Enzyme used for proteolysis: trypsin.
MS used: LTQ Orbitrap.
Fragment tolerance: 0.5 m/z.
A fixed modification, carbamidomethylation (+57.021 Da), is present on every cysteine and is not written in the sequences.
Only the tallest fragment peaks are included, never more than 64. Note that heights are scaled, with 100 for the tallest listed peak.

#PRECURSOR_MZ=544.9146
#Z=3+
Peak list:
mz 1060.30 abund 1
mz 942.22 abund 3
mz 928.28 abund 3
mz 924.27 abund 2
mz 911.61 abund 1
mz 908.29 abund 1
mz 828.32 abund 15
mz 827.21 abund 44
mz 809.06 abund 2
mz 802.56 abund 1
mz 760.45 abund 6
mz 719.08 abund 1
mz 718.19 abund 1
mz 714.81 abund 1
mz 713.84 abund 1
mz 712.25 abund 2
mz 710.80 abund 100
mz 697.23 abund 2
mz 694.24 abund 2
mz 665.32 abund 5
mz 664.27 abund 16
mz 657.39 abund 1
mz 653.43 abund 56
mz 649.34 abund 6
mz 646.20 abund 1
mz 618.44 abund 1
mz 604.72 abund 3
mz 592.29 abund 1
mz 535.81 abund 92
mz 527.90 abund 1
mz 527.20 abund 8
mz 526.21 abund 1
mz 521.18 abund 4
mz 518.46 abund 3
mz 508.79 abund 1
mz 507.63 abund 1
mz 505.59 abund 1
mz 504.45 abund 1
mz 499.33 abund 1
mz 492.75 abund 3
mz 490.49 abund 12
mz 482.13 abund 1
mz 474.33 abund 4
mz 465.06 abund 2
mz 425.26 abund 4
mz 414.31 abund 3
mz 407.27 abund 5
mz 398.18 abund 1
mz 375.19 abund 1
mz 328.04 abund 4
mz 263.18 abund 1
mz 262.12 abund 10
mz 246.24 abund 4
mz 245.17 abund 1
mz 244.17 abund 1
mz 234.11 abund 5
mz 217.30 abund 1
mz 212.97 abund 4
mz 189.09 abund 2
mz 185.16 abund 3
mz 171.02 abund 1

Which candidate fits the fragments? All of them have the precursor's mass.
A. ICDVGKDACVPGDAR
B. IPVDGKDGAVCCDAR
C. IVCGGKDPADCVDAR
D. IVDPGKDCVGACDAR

Which one? D, IVDPGKDCVGACDAR. The matched b and y ions number 3 for A, 9 for B, 8 for C and 15 for D.

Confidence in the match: firm
Peaks accounted for: 185.16: a2 | 246.24: y2 | 328.04: b3 | 407.27: b4-18 | 425.26: b4 | 474.33: y13(3+) | 492.75: b9(2+) | 521.18: y4 | 604.72: y11(2+) | 649.34: y6 | 653.43: y12(2+) | 710.80: y13(2+) | 760.45: y14(2+)